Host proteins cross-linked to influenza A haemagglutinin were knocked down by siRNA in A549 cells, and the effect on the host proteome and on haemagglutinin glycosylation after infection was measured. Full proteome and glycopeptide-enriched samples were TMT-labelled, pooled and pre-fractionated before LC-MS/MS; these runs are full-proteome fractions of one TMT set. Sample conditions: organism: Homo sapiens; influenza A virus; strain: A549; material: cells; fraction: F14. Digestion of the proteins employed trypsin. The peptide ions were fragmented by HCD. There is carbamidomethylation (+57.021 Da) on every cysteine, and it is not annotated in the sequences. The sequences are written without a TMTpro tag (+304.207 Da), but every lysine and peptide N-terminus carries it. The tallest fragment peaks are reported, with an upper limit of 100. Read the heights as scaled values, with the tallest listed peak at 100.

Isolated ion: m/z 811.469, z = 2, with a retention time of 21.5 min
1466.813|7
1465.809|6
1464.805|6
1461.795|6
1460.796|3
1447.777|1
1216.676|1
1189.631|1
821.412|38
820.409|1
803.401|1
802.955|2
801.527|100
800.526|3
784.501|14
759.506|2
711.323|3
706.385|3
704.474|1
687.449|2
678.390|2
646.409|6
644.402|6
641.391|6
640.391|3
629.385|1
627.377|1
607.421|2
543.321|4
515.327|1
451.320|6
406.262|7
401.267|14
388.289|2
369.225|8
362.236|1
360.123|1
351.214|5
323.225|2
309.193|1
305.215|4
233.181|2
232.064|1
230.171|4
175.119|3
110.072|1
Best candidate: THYDPPRK
Confidence: 99%
Close rivals: none in contention
Modified residues: only the fixed ones
Formula: C61[13C]14H118N16[15N]4O19
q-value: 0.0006
Observed mass: 1620.923 Da
Identified fragments: 801.527 (y4), 821.412 (b4), 784.501 (y4-NH3), 401.267 (y4++), 406.262 (b1), 451.320 (y1), 351.214 (PPR internal), 305.215 (cleaved tag), 543.321 (b2), 706.385 (b3), 802.955 (p-NH3++), 687.449 (y3-NH3), 607.421 (y2), 678.390 (a3), 1216.676 (y7), 110.072 (immonium H), 704.474 (y3), 515.327 (a2), 803.401 (b4-H2O)